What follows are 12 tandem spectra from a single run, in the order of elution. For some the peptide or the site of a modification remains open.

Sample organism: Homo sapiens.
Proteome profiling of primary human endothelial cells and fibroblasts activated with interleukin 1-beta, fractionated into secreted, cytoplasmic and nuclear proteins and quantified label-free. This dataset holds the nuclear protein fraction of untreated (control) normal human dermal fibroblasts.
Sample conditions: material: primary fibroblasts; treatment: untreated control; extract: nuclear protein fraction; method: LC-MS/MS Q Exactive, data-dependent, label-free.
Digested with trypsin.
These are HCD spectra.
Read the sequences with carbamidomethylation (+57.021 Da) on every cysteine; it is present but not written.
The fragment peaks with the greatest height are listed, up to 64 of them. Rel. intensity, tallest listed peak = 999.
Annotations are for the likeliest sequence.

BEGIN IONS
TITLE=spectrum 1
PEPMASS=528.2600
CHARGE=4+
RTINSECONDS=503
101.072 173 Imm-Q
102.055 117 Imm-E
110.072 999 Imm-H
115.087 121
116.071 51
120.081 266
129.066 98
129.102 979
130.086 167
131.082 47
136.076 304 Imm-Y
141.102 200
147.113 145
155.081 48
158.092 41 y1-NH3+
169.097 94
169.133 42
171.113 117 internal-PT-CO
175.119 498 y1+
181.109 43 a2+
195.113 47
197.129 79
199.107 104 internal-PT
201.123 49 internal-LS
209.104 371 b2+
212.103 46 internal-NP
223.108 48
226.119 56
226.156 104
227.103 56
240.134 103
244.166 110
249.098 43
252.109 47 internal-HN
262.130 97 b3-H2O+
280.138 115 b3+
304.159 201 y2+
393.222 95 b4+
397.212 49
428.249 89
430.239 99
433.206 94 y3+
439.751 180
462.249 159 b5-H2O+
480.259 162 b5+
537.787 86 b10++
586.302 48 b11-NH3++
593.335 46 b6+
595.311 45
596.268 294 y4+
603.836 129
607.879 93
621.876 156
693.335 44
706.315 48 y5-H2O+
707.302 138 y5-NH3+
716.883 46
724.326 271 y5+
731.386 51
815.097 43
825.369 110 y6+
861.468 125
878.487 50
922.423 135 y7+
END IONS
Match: HAALSLSKEHNPTQYEER
Confidence in the match: fairly confident

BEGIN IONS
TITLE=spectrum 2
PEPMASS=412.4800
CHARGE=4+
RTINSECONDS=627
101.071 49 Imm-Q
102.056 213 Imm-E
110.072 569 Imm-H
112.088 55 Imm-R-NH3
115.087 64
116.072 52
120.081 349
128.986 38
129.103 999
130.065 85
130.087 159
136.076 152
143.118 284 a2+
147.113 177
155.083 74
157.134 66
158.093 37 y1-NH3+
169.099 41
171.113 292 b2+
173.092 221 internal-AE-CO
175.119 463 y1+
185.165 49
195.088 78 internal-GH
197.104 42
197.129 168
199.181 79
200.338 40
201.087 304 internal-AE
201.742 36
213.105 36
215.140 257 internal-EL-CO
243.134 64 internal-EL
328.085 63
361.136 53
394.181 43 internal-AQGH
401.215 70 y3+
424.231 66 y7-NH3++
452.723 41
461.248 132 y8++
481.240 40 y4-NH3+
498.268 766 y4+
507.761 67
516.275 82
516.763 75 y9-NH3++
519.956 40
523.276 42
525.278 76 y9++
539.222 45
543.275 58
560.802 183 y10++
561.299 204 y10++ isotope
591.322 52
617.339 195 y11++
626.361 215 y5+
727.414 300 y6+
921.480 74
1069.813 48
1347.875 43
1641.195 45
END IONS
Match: VAELLAQGHTKPPER with an M+1 precursor
Confidence in the match: fairly confident

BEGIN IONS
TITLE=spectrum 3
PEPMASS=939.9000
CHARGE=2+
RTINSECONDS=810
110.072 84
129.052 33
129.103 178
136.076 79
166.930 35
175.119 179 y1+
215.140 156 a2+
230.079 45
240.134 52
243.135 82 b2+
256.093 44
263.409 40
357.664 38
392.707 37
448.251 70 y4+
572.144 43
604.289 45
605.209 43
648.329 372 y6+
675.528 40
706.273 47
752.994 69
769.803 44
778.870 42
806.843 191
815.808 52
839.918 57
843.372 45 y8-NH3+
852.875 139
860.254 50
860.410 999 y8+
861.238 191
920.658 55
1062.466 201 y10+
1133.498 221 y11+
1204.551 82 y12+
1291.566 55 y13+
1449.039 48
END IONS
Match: LEDN(+0.98)DSAASDPDAETTAR
Confidence in the match: tentative
Alternative assignments: LEDNDSAASDPDAETTAR with an M+1 precursor (tentative)
A deamidated peptide is hard to tell from a heavier isotope of the unmodified one.

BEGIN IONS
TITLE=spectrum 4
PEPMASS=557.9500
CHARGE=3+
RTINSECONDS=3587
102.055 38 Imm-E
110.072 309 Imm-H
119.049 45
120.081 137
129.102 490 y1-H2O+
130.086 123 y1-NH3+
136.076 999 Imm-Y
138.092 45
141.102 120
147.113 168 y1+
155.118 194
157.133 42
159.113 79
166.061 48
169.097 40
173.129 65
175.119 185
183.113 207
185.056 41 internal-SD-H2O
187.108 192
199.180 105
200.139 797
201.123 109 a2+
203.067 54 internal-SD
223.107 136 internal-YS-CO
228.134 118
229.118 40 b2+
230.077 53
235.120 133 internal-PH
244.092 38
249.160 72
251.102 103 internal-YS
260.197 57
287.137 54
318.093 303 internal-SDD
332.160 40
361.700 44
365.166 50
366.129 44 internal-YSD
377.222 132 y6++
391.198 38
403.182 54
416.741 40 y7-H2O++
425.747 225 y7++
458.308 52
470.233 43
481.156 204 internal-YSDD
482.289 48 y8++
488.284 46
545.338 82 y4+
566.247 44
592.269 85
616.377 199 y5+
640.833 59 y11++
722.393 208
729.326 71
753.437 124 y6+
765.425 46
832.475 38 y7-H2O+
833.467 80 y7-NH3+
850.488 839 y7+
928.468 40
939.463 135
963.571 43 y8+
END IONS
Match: N(+0.98)LYSDDIPHALREK
Confidence in the match: fairly confident
Alternative assignments: NLYSDDIPHALREK with an M+1 precursor (doubtful)
A deamidated peptide is hard to tell from a heavier isotope of the unmodified one.

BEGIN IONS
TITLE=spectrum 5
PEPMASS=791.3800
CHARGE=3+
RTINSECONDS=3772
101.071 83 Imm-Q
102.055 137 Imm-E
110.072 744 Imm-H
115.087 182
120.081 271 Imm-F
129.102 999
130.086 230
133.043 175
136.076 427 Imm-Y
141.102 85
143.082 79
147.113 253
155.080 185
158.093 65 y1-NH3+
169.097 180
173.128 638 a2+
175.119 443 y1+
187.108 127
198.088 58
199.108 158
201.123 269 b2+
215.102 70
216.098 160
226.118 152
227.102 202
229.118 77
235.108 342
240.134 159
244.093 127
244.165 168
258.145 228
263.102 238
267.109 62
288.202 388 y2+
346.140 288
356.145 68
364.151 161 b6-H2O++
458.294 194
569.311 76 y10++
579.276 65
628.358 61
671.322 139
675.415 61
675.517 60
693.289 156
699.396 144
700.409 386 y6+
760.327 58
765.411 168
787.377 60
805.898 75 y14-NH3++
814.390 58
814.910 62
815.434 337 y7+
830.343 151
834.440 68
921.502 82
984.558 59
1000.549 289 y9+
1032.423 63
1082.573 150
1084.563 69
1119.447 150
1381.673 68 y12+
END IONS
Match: SLEN(+0.98)YHFVDEHGKDQGINIR
Confidence in the match: fairly confident

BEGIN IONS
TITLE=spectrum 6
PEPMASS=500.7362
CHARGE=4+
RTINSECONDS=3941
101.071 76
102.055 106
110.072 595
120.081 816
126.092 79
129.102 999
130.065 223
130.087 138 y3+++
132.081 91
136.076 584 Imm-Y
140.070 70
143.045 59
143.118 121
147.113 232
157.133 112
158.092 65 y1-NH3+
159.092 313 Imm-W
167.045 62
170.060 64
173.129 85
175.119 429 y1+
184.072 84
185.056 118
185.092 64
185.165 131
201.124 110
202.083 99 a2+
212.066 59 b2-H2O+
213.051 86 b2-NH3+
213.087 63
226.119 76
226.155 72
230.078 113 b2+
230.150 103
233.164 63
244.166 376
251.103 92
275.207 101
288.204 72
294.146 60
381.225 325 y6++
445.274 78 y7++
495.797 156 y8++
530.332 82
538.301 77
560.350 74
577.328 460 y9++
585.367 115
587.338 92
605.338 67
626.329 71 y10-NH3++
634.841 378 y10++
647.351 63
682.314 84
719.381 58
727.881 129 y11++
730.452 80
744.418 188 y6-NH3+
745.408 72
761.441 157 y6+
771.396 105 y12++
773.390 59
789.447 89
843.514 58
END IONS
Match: NDNDSWDYTKPYLGRR
Confidence in the match: confident

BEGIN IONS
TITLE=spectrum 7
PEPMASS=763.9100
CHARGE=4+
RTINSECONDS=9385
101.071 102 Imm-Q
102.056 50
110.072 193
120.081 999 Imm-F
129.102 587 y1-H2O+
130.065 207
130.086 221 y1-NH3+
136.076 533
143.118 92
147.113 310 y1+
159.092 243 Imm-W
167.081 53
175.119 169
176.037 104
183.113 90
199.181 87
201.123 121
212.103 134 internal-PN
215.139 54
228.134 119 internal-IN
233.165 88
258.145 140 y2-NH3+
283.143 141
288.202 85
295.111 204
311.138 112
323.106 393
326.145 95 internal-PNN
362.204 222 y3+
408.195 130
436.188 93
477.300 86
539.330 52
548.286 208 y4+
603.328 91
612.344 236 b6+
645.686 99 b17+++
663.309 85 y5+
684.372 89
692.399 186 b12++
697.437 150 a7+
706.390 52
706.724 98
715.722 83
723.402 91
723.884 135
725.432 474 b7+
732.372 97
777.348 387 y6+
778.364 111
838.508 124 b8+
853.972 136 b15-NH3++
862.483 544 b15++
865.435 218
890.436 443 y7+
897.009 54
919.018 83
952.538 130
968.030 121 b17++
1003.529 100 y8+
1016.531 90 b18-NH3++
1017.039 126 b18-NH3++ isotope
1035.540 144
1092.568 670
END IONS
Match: VDRLAGIINFQRPKDPNNLLNDWSQK with an M+1 precursor
Confidence in the match: fairly confident

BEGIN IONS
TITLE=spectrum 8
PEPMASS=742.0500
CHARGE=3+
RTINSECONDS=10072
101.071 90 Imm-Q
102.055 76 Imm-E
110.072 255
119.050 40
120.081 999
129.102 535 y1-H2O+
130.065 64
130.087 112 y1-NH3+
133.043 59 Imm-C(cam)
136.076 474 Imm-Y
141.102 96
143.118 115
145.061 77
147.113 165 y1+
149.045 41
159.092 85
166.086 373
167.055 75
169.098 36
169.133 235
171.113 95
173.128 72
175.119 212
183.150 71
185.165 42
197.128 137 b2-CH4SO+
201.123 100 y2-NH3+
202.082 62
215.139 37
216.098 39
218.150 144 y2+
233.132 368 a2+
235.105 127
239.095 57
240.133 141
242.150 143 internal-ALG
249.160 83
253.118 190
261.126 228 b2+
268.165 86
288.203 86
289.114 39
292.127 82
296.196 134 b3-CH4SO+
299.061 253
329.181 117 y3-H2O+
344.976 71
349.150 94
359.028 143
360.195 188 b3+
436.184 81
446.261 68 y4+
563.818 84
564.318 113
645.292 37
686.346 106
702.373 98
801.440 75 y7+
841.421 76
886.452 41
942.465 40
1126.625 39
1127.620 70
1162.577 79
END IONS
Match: M(+15.99)LVALGECYEKLNQLVEAK
Confidence in the match: fairly confident

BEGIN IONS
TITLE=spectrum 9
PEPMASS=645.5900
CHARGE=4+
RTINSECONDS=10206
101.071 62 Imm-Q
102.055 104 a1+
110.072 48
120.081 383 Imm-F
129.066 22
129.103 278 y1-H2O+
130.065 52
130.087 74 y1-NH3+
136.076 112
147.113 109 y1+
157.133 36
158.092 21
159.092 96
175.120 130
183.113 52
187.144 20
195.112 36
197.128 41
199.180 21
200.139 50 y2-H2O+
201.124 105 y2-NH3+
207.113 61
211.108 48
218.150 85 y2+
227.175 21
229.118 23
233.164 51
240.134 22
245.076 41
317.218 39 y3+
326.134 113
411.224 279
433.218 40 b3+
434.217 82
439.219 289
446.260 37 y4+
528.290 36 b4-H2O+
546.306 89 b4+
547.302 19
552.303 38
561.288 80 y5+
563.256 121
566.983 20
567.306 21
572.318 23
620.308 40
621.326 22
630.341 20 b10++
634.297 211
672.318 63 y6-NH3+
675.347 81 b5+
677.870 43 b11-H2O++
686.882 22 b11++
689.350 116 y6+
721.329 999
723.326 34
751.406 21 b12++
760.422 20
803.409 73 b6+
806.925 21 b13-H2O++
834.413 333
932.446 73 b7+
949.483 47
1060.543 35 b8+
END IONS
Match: ERFIEQEKAKLEQ(+0.98)LFQDEVAK
Confidence in the match: leaning
Alternative assignments: ERFIEQEKAKLEQLFQDEVAK with an M+1 precursor (doubtful)
A deamidated peptide is hard to tell from a heavier isotope of the unmodified one.

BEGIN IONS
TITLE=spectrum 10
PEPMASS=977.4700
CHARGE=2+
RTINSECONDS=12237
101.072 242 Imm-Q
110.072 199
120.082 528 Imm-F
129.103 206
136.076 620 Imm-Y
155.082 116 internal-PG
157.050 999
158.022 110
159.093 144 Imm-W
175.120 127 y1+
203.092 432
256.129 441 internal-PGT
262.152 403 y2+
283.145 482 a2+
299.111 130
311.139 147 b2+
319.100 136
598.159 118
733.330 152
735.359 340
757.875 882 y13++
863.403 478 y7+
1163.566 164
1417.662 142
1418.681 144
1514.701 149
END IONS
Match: YFQPPGTWIQCALESR with an M+1 precursor
Confidence in the match: fairly confident

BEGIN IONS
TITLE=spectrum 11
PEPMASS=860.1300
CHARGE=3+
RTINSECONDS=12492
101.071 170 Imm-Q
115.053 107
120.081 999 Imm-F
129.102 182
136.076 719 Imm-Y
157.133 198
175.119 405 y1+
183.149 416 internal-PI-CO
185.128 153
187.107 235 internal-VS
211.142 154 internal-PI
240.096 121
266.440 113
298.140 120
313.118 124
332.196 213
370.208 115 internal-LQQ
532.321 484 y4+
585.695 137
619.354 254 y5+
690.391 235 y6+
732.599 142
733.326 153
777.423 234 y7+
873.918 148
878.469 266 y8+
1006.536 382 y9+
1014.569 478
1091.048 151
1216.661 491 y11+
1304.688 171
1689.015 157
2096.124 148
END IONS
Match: AVSLQQLTYGNVSPIQTSASPLFR with an M+1 precursor
Confidence in the match: fairly confident

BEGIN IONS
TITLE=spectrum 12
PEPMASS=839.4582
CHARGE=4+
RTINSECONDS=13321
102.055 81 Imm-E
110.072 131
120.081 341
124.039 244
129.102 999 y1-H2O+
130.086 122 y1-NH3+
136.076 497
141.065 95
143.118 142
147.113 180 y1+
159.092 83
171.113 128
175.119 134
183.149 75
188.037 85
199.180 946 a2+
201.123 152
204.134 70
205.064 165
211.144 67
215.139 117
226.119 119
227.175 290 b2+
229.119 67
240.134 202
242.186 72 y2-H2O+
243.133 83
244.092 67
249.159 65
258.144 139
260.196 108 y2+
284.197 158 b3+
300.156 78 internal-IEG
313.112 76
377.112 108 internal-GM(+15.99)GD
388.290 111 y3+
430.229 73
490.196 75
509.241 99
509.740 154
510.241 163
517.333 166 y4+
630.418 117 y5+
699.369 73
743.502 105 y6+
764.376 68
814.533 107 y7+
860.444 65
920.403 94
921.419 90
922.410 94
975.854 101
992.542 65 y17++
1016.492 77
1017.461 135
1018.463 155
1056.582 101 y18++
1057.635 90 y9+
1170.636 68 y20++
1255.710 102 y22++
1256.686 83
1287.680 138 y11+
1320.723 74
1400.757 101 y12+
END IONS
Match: LLGM(+15.99)GDIEGLIDKVNELKLDDNEALIEKLK
Confidence in the match: confident